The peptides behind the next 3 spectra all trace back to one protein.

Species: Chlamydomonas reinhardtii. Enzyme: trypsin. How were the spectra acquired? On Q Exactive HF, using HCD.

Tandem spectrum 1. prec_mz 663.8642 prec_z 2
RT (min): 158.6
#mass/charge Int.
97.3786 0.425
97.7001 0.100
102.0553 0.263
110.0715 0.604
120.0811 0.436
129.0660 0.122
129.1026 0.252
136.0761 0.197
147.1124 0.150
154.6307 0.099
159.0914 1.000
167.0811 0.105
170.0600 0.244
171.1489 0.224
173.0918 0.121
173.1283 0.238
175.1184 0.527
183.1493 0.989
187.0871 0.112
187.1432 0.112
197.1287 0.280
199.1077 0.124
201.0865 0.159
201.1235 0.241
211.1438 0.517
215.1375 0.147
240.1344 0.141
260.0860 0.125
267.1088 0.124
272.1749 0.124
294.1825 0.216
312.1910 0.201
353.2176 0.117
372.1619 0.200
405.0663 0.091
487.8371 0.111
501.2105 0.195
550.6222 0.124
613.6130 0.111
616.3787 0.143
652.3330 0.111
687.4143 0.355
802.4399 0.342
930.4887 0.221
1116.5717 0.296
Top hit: PLWQDAAVATVR, secure
Fragment matches:
| m/z | ion |
|---|---|
| 159.09 | immonium W |
| 183.15 | a2 |
| 175.12 | y1 |
| 211.14 | b2 |
| 687.41 | y7 |
| 802.44 | y8 |
| 1116.57 | y10 |
| 930.49 | y9 |
| 501.21 | internal WQDA |
| 616.38 | y6 |

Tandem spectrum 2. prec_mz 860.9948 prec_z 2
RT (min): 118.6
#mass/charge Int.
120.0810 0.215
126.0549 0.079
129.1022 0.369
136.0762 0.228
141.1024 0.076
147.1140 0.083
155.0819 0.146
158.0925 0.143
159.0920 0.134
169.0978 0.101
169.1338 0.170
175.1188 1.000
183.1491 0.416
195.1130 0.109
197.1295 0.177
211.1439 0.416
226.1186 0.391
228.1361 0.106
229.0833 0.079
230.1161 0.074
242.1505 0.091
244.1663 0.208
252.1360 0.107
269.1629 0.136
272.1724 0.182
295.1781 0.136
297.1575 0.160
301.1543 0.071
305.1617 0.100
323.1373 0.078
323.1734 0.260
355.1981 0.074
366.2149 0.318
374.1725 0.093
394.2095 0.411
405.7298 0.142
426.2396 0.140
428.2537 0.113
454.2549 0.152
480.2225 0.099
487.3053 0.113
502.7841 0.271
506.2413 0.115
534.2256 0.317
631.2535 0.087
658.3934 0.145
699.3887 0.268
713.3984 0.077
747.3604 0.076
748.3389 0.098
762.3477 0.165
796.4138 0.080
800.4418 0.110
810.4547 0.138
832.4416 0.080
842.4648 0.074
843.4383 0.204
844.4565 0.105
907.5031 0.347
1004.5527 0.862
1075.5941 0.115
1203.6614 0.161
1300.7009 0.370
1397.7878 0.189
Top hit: PLLPPGAAPPPPEVAAAR, secure
Fragment matches:
| m/z | ion |
|---|---|
| 175.12 | y1 |
| 1004.55 | y10 |
| 211.14 | b2 |
| 183.15 | a2 |
| 394.21 | internal PPGAA |
| 226.12 | internal PGA |
| 1300.70 | y14 |
| 907.50 | y9 |
| 502.78 | y10^2 |
| 699.39 | y15^2 |
| 323.17 | internal PPGA |
| 1203.66 | y13 |
| 297.16 | internal PGAA |
| 454.25 | y9^2 |
| 158.09 | y1-17 |
| 810.45 | y8 |
| 1075.59 | y11 |
| 487.31 | y5 |
| 252.14 | internal PPG |
| 242.15 | internal VAA |
| 713.40 | y7 |

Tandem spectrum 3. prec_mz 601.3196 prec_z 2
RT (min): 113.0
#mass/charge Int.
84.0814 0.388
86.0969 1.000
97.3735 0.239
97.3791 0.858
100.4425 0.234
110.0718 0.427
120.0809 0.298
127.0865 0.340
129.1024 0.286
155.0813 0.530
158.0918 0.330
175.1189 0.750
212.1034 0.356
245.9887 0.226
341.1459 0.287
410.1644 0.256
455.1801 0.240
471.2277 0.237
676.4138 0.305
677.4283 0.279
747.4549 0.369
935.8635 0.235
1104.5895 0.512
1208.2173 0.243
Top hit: PGGENALAFAVR, secure
Fragment matches:
| m/z | ion |
|---|---|
| 86.10 | immonium L/I |
| 175.12 | y1 |
| 155.08 | b2 |
| 1104.59 | y11 |
| 747.45 | y7 |
| 212.10 | b3 |
| 127.09 | a2 |
| 158.09 | y1-17 |
| 676.41 | y6 |
| 120.08 | immonium F |
| 341.15 | b4 |

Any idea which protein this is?
Uncharacterized protein (CHLRE_04g215250v5, A0A2K3DTS5).